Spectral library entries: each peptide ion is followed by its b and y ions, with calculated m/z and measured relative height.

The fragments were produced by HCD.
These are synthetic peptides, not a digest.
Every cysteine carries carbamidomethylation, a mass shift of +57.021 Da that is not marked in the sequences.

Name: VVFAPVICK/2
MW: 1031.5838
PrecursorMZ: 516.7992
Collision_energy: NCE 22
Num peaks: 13
147.113 2 y_1
199.144 55 b_2
307.143 5 y_2
308.678 17 y_5 2+
346.213 19 b_3
417.250 15 b_4
417.731 14 y_7 2+
420.228 3 y_3
467.265 4 y_8 2+
616.349 57 y_5
687.386 19 y_6
834.454 100 y_7
933.523 3 y_8

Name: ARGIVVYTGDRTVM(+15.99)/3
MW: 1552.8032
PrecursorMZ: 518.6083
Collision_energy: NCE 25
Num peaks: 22
166.053 37 y_1
249.163 2 b_5 2+
265.122 9 y_2
298.698 5 b_6 2+
347.663 3 y_6 2+
380.229 7 b_7 2+
398.187 23 y_7 2+
398.251 5 b_4
430.753 12 b_8 2+
479.719 13 y_8 2+
497.319 51 b_5
522.270 4 y_4
594.828 3 b_11 2+
596.388 100 b_6
637.297 12 y_5
645.352 7 b_12 2+
694.319 77 y_6
694.886 42 b_13 2+
759.451 37 b_7
795.367 54 y_7
860.499 1 b_8
958.430 17 y_8

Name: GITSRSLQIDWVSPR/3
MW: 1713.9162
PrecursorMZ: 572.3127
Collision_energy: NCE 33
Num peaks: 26
171.113 14 b_2
175.119 7 y_1
272.172 7 y_2
322.679 2 y_5 2+
358.208 1 b_7 2+
359.204 34 y_3
422.238 3 b_8 2+
458.272 43 y_4
515.294 2 b_5
536.293 1 b_10 2+
602.326 4 b_6
629.333 4 b_11 2+
644.352 61 y_5
678.867 3 b_12 2+
715.410 13 b_7
722.383 15 b_13 2+
759.378 50 y_6
772.913 100 y_13 2+
829.455 1 y_14 2+
843.468 33 b_8
872.462 18 y_7
956.552 5 b_9
1000.521 4 y_8
1071.579 20 b_10
1200.637 2 y_10
1257.659 1 b_11

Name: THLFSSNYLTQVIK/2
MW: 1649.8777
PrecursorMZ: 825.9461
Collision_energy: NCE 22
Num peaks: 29
147.113 8 y_1
239.114 100 b_2
260.197 11 y_2
352.198 84 b_3
359.265 9 y_3
487.324 6 y_4
499.266 29 b_4
586.298 13 b_5
588.372 13 y_5
646.817 4 b_11 2+
673.330 4 b_6
696.351 14 b_12 2+
701.456 7 y_6
706.893 3 y_12 2+
752.893 6 b_13 2+
775.422 20 y_13 2+
787.373 5 b_7
864.519 8 y_7
950.437 8 b_8
978.562 9 y_8
1063.521 11 b_9
1065.594 17 y_9
1152.626 42 y_10
1164.568 4 b_10
1292.627 5 b_11
1299.694 68 y_11
1391.695 9 b_12
1412.778 68 y_12
1504.779 7 b_13

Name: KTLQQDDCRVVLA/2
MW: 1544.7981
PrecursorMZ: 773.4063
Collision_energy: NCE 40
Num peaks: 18
203.139 10 y_2
230.150 18 b_2
343.234 7 b_3
471.293 1 b_4
557.377 7 y_5
573.272 15 b_9 2+
622.806 3 b_10 2+
672.340 1 b_11 2+
714.378 1 b_6
717.408 100 y_6
829.405 4 b_7
832.435 28 y_7
947.461 15 y_8
989.436 1 b_8
1075.520 22 y_9
1203.579 13 y_10
1316.663 12 y_11
1417.710 4 y_12

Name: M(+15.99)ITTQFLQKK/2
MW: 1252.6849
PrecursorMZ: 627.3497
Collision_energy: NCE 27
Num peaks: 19
147.113 13 y_1
261.127 36 b_2
275.208 17 y_2
362.174 20 b_3
403.266 13 y_3
446.766 2 y_7 2+
463.222 2 b_4
497.290 23 y_8 2+
516.350 11 y_4
553.832 4 y_9 2+
591.281 5 b_5
663.419 17 y_5
738.349 7 b_6
791.477 13 y_6
851.433 4 b_7
892.525 35 y_7
979.492 5 b_8
993.573 100 y_8
1106.657 5 y_9

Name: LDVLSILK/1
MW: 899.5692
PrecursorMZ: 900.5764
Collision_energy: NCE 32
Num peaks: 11
147.113 19 y_1
229.118 13 b_2
260.197 54 y_2
328.187 100 b_3
373.281 31 y_3
441.271 27 b_4
460.313 74 y_4
528.303 76 b_5
573.397 24 y_5
641.387 29 b_6
672.465 34 y_6

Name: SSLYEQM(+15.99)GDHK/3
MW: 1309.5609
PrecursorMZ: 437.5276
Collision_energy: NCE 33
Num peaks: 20
142.589 1 y_2 2+
147.113 23 y_1
175.071 65 b_2
200.103 1 y_3 2+
284.172 100 y_2
288.155 6 b_3
302.131 3 y_5 2+
366.161 8 y_6 2+
399.199 7 y_3
430.682 16 y_7 2+
451.219 2 b_4
456.220 42 y_4
512.214 73 y_8 2+
568.756 15 y_9 2+
580.261 4 b_5
603.255 33 y_5
612.272 3 y_10 2+
731.314 26 y_6
860.357 45 y_7
1023.420 19 y_8

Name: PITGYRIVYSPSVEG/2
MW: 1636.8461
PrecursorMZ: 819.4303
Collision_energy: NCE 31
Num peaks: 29
205.082 24 y_2
211.144 61 b_2
304.150 22 y_3
312.192 21 b_3
369.213 6 b_4
391.182 4 y_4
401.235 3 b_7 2+
450.769 7 b_8 2+
488.235 79 y_5
532.300 14 b_9 2+
553.796 3 y_10 2+
575.267 20 y_6
575.816 36 b_10 2+
624.343 10 b_11 2+
667.859 40 b_12 2+
688.378 14 b_6
717.393 4 b_13 2+
781.914 6 b_14 2+
801.462 15 b_7
900.530 51 b_8
1063.594 65 b_9
1106.584 19 y_10
1150.625 100 b_10
1269.647 2 y_11
1326.669 11 y_12
1334.710 39 b_12
1427.717 36 y_13
1433.779 22 b_13
1540.801 2 y_14

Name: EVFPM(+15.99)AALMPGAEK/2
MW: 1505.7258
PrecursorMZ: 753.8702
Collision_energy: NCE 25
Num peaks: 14
229.118 9 b_2
376.187 3 b_3
501.267 13 y_5
566.280 100 y_11 2+
632.307 5 y_6
639.815 34 y_12 2+
745.391 4 y_7
816.428 5 y_8
875.433 1 b_8
887.466 6 y_9
1006.474 2 b_9
1034.501 2 y_10
1131.554 19 y_11
1278.622 2 y_12

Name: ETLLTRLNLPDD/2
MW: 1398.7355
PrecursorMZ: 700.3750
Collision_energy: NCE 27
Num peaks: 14
134.045 2 y_1
231.098 7 b_2
249.072 4 y_2
344.182 6 b_3
346.124 100 y_3
459.209 9 y_4
714.414 4 b_6
827.499 2 b_7
842.437 4 y_7
941.541 8 b_8
943.484 12 y_8
1054.625 42 b_9
1056.568 11 y_9
1169.652 5 y_10

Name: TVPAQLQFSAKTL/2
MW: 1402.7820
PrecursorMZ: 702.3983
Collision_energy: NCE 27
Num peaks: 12
201.123 14 b_2
233.150 8 y_2
361.245 4 y_3
432.282 2 y_4
519.314 3 y_5
602.340 100 y_11 2+
666.382 4 y_6
794.441 3 y_7
907.525 3 y_8
1035.583 3 y_9
1106.620 2 y_10
1203.673 18 y_11

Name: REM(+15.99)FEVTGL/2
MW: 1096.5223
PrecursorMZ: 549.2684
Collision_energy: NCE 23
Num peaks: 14
132.102 23 y_1
189.123 70 y_2
290.171 53 y_3
355.152 6 b_5 2+
389.239 7 y_4
404.687 10 b_6 2+
433.186 4 b_3
455.210 24 b_7 2+
483.721 4 b_8 2+
580.255 3 b_4
709.297 31 b_5
808.366 100 b_6
909.413 99 b_7
966.435 46 b_8